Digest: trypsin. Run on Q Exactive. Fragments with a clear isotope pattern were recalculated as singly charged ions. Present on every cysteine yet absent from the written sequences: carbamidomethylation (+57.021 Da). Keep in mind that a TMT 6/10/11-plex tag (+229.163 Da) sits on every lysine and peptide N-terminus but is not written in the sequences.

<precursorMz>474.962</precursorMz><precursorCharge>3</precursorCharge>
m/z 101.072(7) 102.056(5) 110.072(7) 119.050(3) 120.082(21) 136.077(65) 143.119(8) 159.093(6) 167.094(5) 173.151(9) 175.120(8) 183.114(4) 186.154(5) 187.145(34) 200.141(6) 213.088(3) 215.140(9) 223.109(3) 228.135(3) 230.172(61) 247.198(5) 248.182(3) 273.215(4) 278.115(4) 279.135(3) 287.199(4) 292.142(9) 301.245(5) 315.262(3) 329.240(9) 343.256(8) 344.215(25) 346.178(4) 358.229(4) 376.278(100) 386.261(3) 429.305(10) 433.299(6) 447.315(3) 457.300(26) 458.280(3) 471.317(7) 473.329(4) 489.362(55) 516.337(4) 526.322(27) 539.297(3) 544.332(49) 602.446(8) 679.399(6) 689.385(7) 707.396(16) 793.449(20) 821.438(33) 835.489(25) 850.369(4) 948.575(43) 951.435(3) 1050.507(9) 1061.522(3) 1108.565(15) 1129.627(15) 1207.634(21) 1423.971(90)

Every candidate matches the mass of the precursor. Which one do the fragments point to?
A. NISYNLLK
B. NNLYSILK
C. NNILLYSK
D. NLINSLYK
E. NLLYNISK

Choice A (NISYNLLK).

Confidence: very strong, 99%
Identified fragments: 376.278 y1+, 136.077 immonium Y, 230.172 whole tag, 489.362 y2+, 544.332 b3+, 948.575 y6-H2O+, 821.438 b5+, 526.322 b3-H2O+, 457.300 b2+, 344.215 b1+, 793.449 a5+, 707.396 b4+, 429.305 a2+, 602.446 y3+, 689.385 b4-H2O+, 200.141 internal NL-CO, 679.399 a4+, 278.115 internal YN, 516.337 a3+, 228.135 internal NL